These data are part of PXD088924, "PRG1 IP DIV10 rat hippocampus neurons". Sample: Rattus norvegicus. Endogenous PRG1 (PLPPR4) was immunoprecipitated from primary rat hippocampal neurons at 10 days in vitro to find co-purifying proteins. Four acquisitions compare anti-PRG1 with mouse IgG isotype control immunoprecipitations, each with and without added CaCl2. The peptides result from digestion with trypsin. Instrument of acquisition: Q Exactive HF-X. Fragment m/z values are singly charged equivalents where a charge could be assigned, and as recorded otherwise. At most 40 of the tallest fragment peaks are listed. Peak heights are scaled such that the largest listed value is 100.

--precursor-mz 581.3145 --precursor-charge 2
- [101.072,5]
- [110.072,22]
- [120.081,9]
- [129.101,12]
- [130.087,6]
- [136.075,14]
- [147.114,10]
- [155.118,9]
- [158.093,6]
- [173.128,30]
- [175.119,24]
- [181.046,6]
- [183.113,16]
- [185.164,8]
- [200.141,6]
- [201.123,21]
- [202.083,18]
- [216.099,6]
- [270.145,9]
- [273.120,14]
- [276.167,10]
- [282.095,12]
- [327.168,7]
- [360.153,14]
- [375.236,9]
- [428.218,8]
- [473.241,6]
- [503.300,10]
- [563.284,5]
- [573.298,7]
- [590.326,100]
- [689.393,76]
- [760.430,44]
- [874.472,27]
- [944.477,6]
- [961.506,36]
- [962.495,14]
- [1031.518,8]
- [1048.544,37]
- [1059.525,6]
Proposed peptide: LSSNAVSQVTR
Estimated confidence: near certain
PTMs: none; Precursor error: -0.4 ppm; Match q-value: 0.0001; Measured neutral mass: 1160.614 Da
Identified fragments: 175.119 is y(1); 276.167 is y(2); 375.236 is y(3); 503.300 is y(4); 590.326 is y(5); 689.393 is y(6); 760.430 is y(7); 874.472 is y(8); 961.506 is y(9); 1048.544 is y(10); 201.123 is b(2); 473.241 is b(5); 158.093 is y(1)-NH3; 573.298 is y(5)-NH3; 944.477 is y(9)-NH3; 1031.518 is y(10)-NH3; 183.113 is b(2)-H2O; 270.145 is b(3)-H2O; 173.128 is a(2); 202.083 is int. SN; 216.099 is int. SQ; 273.120 is int. SNA; 360.153 is int. SSNA; 101.072 is Q immonium